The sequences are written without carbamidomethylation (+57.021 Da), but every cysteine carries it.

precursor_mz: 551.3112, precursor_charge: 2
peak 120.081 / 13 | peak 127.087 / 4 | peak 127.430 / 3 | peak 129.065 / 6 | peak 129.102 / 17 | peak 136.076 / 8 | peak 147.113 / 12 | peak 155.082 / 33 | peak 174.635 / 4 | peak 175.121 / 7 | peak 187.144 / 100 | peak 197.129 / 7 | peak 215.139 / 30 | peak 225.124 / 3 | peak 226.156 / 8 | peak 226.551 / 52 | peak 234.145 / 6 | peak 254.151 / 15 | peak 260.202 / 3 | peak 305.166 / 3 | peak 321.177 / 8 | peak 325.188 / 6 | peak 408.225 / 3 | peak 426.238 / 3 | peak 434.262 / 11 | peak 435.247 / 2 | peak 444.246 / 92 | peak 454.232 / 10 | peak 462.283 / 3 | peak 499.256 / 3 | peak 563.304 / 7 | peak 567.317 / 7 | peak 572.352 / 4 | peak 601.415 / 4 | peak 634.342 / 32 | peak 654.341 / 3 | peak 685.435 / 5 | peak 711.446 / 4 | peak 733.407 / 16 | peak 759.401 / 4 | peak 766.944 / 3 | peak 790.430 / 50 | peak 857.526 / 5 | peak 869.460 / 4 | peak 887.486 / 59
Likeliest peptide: TLPGVAELSSK
Assignment confidence: 99%
Lower-ranked matches: none
Modified residues: none
Chemical formula: C48H84N12O17
Theoretical neutral mass: 1100.6077 Da
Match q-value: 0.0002
Protein match: Phosphoglycerate kinase (FOMPIDRAFT_1029596, S8EB38)
Order not fixed by the main ion series: T1-L2
Fragment matches: 187.144 a2; 444.246 y9 2+; 887.486 y9; 790.430 y8; 155.082 int(PG); 634.342 y6; 215.139 b2; 129.102 y1-H2O; 733.407 y7; 254.151 int(PGV); 147.113 y1; 434.262 y4; 454.232 int(PGVAE); 321.177 y3; 567.317 int(PGVAEL); 563.304 y5; 197.129 b2-H2O; 234.145 y2; 325.188 int(PGVA); 127.087 int(PG-CO)

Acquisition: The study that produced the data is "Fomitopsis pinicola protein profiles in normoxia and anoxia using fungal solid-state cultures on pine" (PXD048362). The sample comes from Fomitopsis pinicola. The protease used was trypsin. Mass spectrometer used: Orbitrap Exploris 480.